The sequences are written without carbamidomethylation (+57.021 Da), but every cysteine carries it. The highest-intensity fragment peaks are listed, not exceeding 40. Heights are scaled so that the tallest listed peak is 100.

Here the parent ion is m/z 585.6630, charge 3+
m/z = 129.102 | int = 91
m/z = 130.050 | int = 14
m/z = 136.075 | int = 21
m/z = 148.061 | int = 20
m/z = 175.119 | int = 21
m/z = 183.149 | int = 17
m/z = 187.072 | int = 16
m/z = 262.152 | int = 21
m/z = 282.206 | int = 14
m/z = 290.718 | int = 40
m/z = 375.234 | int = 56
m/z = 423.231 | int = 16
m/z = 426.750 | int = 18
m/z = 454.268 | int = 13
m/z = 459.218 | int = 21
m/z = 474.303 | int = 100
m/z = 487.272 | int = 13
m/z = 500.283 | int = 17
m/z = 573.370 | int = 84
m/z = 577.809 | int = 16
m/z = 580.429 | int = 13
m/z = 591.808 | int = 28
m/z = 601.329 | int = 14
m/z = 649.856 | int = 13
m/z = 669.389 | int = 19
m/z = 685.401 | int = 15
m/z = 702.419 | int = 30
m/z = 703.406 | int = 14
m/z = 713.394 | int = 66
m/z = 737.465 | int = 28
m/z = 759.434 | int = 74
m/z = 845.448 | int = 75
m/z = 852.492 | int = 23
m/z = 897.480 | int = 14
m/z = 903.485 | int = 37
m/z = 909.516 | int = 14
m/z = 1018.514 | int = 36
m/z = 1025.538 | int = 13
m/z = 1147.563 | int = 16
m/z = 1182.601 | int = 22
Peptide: KRIPIEDGSGEVVLSR
Posterior probability: 0.99
Theoretical neutral mass: 1753.9686 Da; Error: -0.8 ppm; Matched intensity: 52%; Bonds covered: 11 of 15; Neutral mass: 1753.967 Da; Residues whose order the peaks leave open: K1-I5
What each peak is: 474.30: y(4); 573.37: y(5); 759.43: y(7); 375.23: y(3); 903.49: y(9); 1018.51: y(10); 702.42: y(6); 737.47: b(6); 591.81: b(11) 2+; 852.49: b(7); 1182.60: b(11); 262.15: y(2); 175.12: y(1); 426.75: b(7) 2+; 1147.56: y(11); 187.07: GE internal; 909.52: b(8)
Probably co-isolated: KISKPDLKPFTPEVR/3 at m/z 585.68, with 500.28: y(4); 601.33: y(5); 669.39: b(6); 845.45: y(7)

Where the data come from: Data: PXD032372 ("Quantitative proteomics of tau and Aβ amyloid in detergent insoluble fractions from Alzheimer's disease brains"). This one is from Homo sapiens. Experimental condition: material: frontal cortex; clinical group: Alzheimer's disease. Proteins were proteolysed with Lys-N. Peptides were fragmented with HCD and the spectra were recorded on Orbitrap Eclipse.